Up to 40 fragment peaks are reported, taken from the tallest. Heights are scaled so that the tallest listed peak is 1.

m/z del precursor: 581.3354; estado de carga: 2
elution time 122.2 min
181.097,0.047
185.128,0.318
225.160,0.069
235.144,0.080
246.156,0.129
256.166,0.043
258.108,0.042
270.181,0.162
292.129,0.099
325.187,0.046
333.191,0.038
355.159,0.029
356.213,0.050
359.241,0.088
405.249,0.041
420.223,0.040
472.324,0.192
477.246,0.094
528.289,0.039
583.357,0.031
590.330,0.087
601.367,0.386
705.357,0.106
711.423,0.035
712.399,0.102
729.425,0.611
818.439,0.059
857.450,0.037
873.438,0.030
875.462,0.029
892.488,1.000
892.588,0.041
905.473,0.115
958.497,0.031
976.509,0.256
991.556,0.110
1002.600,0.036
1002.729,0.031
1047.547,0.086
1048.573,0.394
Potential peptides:
1) LGVYQELLAR	99%
Mods: none; Molecular formula: C53H88N14O15; Calculated monoisotopic mass: 1160.6554 Da; Intensity explained: 65%; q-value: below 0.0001; From protein: YfhO family protein (CT2205, Q8KAF7); Stretches of unproven order: A9-R10
Annotation:
y2	246.16
int. QE	258.11
b3	270.18
int. YQ	292.13
y6-H2O 2+	356.21
y3	359.24
y4	472.32
y5-H2O	583.36
y5	601.37
y6-NH3	712.40
y6	729.43
y7-NH3	875.46
y7	892.49
y8	991.56
y9	1048.57
Looks chimeric with: LAASIDLGSWK, charge 2, m/z 580.82; its peaks: b2 185.13, b3 256.17, y2 333.19, y3 420.22, y4 477.25, y5 590.33, y6 705.36, y7 818.44, y8 905.47, y9 976.51, y10 1047.55

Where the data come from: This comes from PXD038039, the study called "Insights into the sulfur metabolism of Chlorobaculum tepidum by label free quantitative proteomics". organism=Chlorobaculum tepidum TLS. The digest was prepared with trypsin. Precursors were fragmented using HCD.